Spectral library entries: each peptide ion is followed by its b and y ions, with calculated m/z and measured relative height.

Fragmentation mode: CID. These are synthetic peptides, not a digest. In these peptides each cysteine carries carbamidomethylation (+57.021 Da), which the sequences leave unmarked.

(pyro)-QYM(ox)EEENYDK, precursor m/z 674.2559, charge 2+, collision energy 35
262.140 | 23 [y2+]
275.103 | 6 [b2+]
399.169 | 4 [y6++]
422.138 | 100 [b3+]
425.203 | 31 [y3+]
463.691 | 3 [y7++]
537.208 | 54 [y8++]
539.246 | 88 [y4+]
551.181 | 60 [b4+]
618.740 | 11 [y9++]
668.289 | 22 [y5+]
680.223 | 18 [b5+]
797.331 | 68 [y6+]
809.266 | 46 [b6+]
923.309 | 13 [b7+]
926.374 | 67 [y7+]
1073.409 | 6 [y8+]
1086.372 | 58 [b8+]
1201.399 | 30 [b9+]

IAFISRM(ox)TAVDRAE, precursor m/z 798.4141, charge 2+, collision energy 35
332.197 | 7 [b3+]
375.199 | 100 [y3+]
381.193 | 2 [y7++]
445.281 | 7 [b4+]
454.711 | 2 [y8++]
468.752 | 3 [b8++]
490.226 | 10 [y4+]
504.271 | 4 [b9++]
532.313 | 3 [b5+]
553.805 | 11 [b10++]
576.277 | 6 [y10++]
589.294 | 10 [y5+]
611.318 | 4 [b11++]
632.819 | 11 [y11++]
660.331 | 38 [y6+]
688.414 | 17 [b6+]
689.369 | 64 [b12++]
706.354 | 6 [y12++]
724.888 | 68 [b13++]
741.872 | 10 [y13++]
761.379 | 13 [y7+]
835.449 | 6 [b7+]
908.414 | 11 [y8+]
936.497 | 7 [b8+]
1007.534 | 7 [b9+]
1064.515 | 4 [y9+]
1106.603 | 17 [b10+]
1151.547 | 36 [y10+]
1221.630 | 99 [b11+]

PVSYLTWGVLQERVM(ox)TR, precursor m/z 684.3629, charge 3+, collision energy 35
284.160 | 1 [b3+]
447.224 | 1 [b4+]
560.308 | 2 [b5+]
574.316 | 1 [y9++]
602.827 | 5 [y10++]
661.356 | 1 [b6+]
695.867 | 4 [y11++]
746.390 | 12 [y12++]
802.932 | 14 [y13++]
884.464 | 5 [y14++]
927.980 | 100 [y15++]
977.514 | 7 [y16++]

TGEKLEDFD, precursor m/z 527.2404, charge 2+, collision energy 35
159.076 | 4 [b2+]
281.113 | 32 [y2+]
288.119 | 10 [b3+]
387.187 | 14 [b7++]
396.140 | 17 [y3+]
416.214 | 12 [b4+]
448.206 | 4 [y7++]
460.722 | 100 [b8++]
476.717 | 13 [y8++]
638.267 | 11 [y5+]
658.341 | 58 [b6+]
766.362 | 16 [y6+]
773.368 | 99 [b7+]
895.404 | 18 [y7+]
920.436 | 68 [b8+]
952.426 | 5 [y8+]

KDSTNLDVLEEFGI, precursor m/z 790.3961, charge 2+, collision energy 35
331.161 | 1 [b3+]
336.192 | 16 [y3+]
387.685 | 2 [b7++]
432.209 | 3 [b4+]
465.234 | 13 [y4+]
493.761 | 2 [b9++]
546.252 | 6 [b5+]
558.283 | 8 [b10++]
594.277 | 26 [y5+]
622.804 | 23 [b11++]
659.336 | 62 [b6+]
696.338 | 68 [b12++]
707.361 | 90 [y6+]
724.849 | 60 [b13++]
774.363 | 28 [b7+]
806.429 | 14 [y7+]
873.431 | 100 [b8+]
921.456 | 26 [y8+]
986.515 | 69 [b9+]
1034.540 | 8 [y9+]
1115.558 | 51 [b10+]
1148.583 | 5 [y10+]
1244.600 | 57 [b11+]
1249.631 | 2 [y11+]
1336.663 | 3 [y12+]
1391.669 | 12 [b12+]
1448.690 | 4 [b13+]

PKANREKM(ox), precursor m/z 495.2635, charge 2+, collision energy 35
166.053 | 8 [y1+]
226.155 | 18 [b2+]
294.148 | 5 [y2+]
297.192 | 3 [b3+]
347.171 | 3 [y5++]
382.690 | 5 [y6++]
411.235 | 5 [b4+]
412.741 | 100 [b7++]
423.191 | 6 [y3+]
446.737 | 38 [y7++]
567.336 | 5 [b5+]
579.292 | 3 [y4+]
693.335 | 12 [y5+]
696.379 | 12 [b6+]
764.372 | 61 [y6+]
824.474 | 23 [b7+]
892.467 | 2 [y7+]

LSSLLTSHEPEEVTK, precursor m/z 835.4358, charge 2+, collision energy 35
248.160 | 5 [y2+]
288.155 | 2 [b3+]
347.229 | 7 [y3+]
401.239 | 5 [b4+]
476.271 | 12 [y4+]
484.756 | 7 [b9++]
514.324 | 4 [b5+]
528.254 | 2 [y9++]
578.778 | 4 [y10++]
597.804 | 6 [b11++]
605.314 | 5 [y5+]
615.371 | 2 [b6+]
635.320 | 8 [y11++]
662.325 | 8 [b12++]
691.862 | 14 [y12++]
702.367 | 78 [y6+]
711.859 | 4 [b13++]
735.378 | 24 [y13++]
762.383 | 6 [b14++]
778.894 | 12 [y14++]
839.462 | 2 [b8+]
968.468 | 100 [y8+]
1055.500 | 51 [y9+]
1065.557 | 2 [b10+]
1156.548 | 81 [y10+]
1194.600 | 17 [b11+]
1269.632 | 22 [y11+]
1323.643 | 23 [b12+]
1382.716 | 1 [y12+]
1422.711 | 32 [b13+]
1469.748 | 1 [y13+]
1523.759 | 11 [b14+]

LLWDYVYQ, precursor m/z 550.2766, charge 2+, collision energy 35
227.175 | 10 [b2+]
310.140 | 94 [y2+]
409.208 | 25 [y3+]
413.255 | 4 [b3+]
528.282 | 42 [b4+]
572.271 | 10 [y4+]
687.298 | 5 [y5+]
691.345 | 23 [b5+]
790.413 | 100 [b6+]
873.378 | 8 [y6+]
953.477 | 50 [b7+]

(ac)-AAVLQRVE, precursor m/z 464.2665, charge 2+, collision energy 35
148.060 | 19 [y1+]
185.092 | 7 [b2+]
247.129 | 13 [y2+]
266.148 | 2 [y4++]
284.160 | 31 [b3+]
322.690 | 2 [y5++]
341.206 | 24 [b6++]
372.224 | 14 [y6++]
390.740 | 52 [b7++]
397.245 | 37 [b4+]
403.230 | 25 [y3+]
407.743 | 43 [y7++]
525.303 | 9 [b5+]
531.289 | 43 [y4+]
644.373 | 51 [y5+]
681.404 | 29 [b6+]
743.441 | 3 [y6+]
780.473 | 100 [b7+]
814.478 | 2 [y7+]

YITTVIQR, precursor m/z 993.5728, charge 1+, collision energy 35
303.178 | 39 [y2+]
378.202 | 41 [b3+]
416.262 | 55 [y3+]
479.250 | 22 [b4+]
515.330 | 94 [y4+]
578.318 | 100 [b5+]
616.378 | 55 [y5+]
691.403 | 31 [b6+]
717.425 | 53 [y6+]
819.461 | 14 [b7+]
830.509 | 22 [y7+]

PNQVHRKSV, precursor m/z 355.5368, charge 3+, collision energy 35
118.086 | 2 [y1+]
167.110 | 2 [y3++]
205.118 | 4 [y2+]
212.103 | 7 [b2+]
288.648 | 3 [b5++]
313.690 | 7 [y5++]
333.213 | 8 [y3+]
340.162 | 16 [b3+]
363.224 | 3 [y6++]
366.699 | 2 [b6++]
427.254 | 13 [y7++]
430.746 | 16 [b7++]
439.230 | 5 [b4+]
474.262 | 16 [b8++]
484.275 | 100 [y8++]
489.314 | 17 [y4+]
626.373 | 2 [y5+]
725.442 | 1 [y6+]
732.390 | 1 [b6+]

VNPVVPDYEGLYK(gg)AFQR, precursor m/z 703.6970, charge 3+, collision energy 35
214.119 | 1 [b2+]
509.308 | 3 [b5+]
800.891 | 12 [y12++]
850.426 | 7 [y13++]
948.486 | 100 [y15++]